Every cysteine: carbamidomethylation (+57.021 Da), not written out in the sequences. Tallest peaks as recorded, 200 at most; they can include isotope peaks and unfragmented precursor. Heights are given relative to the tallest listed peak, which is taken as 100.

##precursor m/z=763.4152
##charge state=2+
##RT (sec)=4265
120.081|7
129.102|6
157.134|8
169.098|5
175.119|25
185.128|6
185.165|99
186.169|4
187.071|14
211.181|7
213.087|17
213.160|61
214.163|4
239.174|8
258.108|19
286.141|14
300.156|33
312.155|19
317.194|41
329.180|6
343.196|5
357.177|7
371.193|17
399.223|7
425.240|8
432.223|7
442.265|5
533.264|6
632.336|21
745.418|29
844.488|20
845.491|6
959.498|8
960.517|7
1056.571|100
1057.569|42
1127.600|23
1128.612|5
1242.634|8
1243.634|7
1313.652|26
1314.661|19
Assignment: VLADAPDVIVTDAAR (almost certain, 99%)
Elemental formula: C66H112N18O23 | Monoisotopic mass: 1524.8148 Da | Share of listed intensity explained: 91% | Bond coverage: 12 of 14 | Stretches of unproven order: V1-L2
Annotated peaks:
| m/z | ion |
|---|---|
| 1056.57 | y10 |
| 185.17 | a2 |
| 213.16 | b2 |
| 1057.57 | y10 13C |
| 317.19 | y3 |
| 300.16 | internal-LAD |
| 745.42 | y7 |
| 1313.65 | y13 |
| 175.12 | y1 |
| 1127.60 | y11 |
| 632.34 | y6 |
| 844.49 | y8 |
| 1314.66 | y13 13C |
| 312.16 | internal-PDV |
| 258.11 | internal-ADA |
| 371.19 | internal-LADA |
| 213.09 | internal-PD |
| 187.07 | internal-AD |
| 1242.63 | y12 |
| 157.13 | internal-LA-CO |
| 425.24 | internal-PDVI |
| 959.50 | y9 |
| 399.22 | b4 |
| 432.22 | y4 |
| 1243.63 | y12 13C |
| 185.13 | internal-LA |
| 533.26 | y5 |
| 845.49 | y8 13C |
| 1128.61 | y11 13C |
| 169.10 | internal-AP |
| 186.17 | a2 13C |
| 214.16 | b2 13C |

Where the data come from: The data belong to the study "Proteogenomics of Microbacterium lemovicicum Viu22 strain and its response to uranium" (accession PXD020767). The sample comes from Microbacterium sp. LEw-1055. Experimental condition: strain: Viu22. Enzyme used for proteolysis: trypsin. Instrument = Q Exactive HF.